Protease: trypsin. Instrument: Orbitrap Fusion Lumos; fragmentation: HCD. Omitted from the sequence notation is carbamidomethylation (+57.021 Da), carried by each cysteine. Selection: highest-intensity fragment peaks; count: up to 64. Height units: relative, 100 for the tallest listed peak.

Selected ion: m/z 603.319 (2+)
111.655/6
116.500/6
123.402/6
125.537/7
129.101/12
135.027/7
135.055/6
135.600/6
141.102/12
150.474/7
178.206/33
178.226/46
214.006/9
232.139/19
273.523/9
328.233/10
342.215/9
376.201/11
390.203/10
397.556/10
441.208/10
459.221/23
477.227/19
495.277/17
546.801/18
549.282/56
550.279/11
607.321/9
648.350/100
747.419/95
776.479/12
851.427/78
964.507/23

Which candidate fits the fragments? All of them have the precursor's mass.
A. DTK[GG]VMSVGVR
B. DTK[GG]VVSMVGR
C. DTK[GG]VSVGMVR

Option: B; peptide: DTK[GG]VVSMVGR. Match counts for b and y ions: 4 for A, 6 for B and 4 for C.

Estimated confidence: secure, 99%
Labelled peaks: 232.139 [y2]; 342.215 [internal K[GG]V]; 441.208 [b3-H2O]; 459.221 [b3]; 495.277 [y8++]; 549.282 [y5]; 648.350 [y6]; 747.419 [y7]